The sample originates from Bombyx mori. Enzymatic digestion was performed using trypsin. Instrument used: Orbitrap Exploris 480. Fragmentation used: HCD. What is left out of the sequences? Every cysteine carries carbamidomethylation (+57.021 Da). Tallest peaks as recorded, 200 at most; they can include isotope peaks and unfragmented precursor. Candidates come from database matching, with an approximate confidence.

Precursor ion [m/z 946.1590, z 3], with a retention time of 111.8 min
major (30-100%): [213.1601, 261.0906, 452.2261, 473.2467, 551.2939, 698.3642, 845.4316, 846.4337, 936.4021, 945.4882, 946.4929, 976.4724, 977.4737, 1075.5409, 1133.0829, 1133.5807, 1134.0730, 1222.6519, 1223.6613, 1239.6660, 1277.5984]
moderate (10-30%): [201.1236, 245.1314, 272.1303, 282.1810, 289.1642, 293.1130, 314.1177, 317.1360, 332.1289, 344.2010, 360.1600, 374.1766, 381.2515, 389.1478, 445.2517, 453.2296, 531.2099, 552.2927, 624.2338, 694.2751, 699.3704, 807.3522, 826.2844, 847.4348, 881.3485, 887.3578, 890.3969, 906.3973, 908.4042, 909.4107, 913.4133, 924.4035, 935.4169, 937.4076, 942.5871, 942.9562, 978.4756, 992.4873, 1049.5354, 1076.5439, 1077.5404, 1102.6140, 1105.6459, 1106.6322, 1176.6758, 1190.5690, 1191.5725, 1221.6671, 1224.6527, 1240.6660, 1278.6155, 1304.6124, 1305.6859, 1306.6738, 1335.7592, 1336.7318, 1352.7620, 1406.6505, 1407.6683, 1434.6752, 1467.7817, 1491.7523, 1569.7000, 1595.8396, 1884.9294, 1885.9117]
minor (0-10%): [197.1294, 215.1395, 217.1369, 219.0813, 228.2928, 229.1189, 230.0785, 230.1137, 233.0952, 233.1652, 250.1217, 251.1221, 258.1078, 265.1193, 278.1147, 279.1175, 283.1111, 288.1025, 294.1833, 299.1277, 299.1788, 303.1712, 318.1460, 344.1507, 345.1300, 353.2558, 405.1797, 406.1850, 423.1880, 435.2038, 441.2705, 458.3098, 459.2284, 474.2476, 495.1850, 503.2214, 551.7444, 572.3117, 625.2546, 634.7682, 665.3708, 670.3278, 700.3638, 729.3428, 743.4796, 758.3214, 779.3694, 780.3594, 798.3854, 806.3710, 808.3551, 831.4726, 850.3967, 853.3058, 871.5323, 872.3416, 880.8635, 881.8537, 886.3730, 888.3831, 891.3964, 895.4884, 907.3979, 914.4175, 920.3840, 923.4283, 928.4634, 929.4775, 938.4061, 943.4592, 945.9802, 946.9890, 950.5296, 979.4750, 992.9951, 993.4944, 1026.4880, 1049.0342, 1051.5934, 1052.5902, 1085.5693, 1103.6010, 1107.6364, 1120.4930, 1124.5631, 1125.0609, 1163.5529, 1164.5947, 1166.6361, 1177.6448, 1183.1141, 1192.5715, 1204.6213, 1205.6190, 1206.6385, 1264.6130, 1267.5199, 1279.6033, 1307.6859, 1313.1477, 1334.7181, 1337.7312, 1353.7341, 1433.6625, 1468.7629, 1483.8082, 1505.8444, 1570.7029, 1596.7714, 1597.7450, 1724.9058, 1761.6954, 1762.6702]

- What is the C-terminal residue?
  That is arginine (R).

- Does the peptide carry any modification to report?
  None.

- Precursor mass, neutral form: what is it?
  Mass (neutral) 2835.455 Da, computed as (m/z − 1.00728) × 3.

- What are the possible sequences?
  VLMEVPALVCEQDLHCAQTALALVR - 0.99

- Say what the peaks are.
  458.3098: y4 | 743.4796: y7 | 871.5323: y8 | 942.5871: y9 | 1102.6140: y10 | 1239.6660: y11 | 1352.7620: y12 | 1467.7817: y13 | 1595.8396: y14 | 1724.9058: y15 | 1884.9294: y16 | 942.9562: y16++ | 992.4873: y17++ | 1049.0342: y18++ | 1133.0829: y20++ | 213.1601: b2 | 344.2010: b3 | 473.2467: b4 | 572.3117: b5 | 1085.5693: y10-NH3 | 1221.6671: y11-H2O | 1222.6519: y11-NH3 | 1334.7181: y12-H2O | 1075.5409: y19-H2O++ | 1124.5631: y20-NH3++ | 445.2517: a4 | 282.1810: internal-PAL | 360.1600: internal-MEV | 374.1766: internal-LME | 381.2515: internal-VPAL | 389.1478: internal-VCE | 670.3278: internal-PALVCE | 474.2476: b4 iso1 | 943.4592: y16++ iso1 | 992.9951: y17++ iso1 | 993.4944: y17++ iso2 | 1049.5354: y18++ iso1 | 1125.0609: y20-NH3++ iso1 | 1133.5807: y20++ iso1 | 1134.0730: y20++ iso2 | 1223.6613: y11-NH3 iso1 | 1240.6660: y11 iso1

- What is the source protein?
  TATA-binding protein interacting (TIP20) domain-containing protein (A0A8R2GDZ6), residues 706 to 730.

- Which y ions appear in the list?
  y4, y7, y8, y9, y10, y11, y12, y13, y14, y15, y16, y17, y18 and y20.